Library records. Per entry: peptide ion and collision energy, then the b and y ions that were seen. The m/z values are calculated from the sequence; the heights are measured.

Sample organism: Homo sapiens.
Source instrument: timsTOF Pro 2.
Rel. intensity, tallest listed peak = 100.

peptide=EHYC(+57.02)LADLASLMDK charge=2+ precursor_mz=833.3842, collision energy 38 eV
267.109 (100) = b2
393.180 (59) = y3
430.172 (70) = b3
506.264 (79) = y4
590.203 (46) = b4
593.296 (40) = y5
664.333 (67) = y6
889.351 (30) = b7
892.444 (56) = y8
963.482 (33) = y9
1002.435 (48) = b8
1073.472 (55) = b9
1160.504 (47) = b10
1236.596 (62) = y11
1273.588 (42) = b11
1399.660 (11) = y12

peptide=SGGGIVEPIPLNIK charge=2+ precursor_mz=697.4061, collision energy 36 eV
259.104 (100) = b4
260.197 (59) = y2
372.188 (55) = b5
374.240 (22) = y3
471.256 (68) = b6
584.377 (97) = y5
600.299 (77) = b7
697.352 (91) = b8
697.461 (19) = y6
794.513 (60) = y7
810.436 (37) = b9
923.556 (85) = y8
1022.624 (42) = y9
1192.730 (8) = y11

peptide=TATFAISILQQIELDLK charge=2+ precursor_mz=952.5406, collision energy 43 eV
274.140 (77) = b3
375.224 (38) = y3
421.208 (72) = b4
488.308 (98) = y4
492.245 (100) = b5
605.329 (28) = b6
692.361 (65) = b7
730.435 (60) = y6
805.445 (23) = b8
858.493 (60) = y7
986.552 (23) = y8
1046.588 (93) = b10
1099.636 (52) = y9
1212.720 (50) = y10
1299.752 (59) = y11

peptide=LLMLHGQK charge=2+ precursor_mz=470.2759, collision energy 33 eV
332.193 (100) = y3
469.252 (90) = y4
582.336 (82) = y5
713.376 (66) = y6
826.460 (33) = y7

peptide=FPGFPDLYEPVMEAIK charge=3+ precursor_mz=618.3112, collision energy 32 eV
260.197 (66) = y2
331.234 (47) = y3
661.298 (100) = b6
787.438 (58) = y7
1262.609 (24) = b11
1393.650 (26) = b12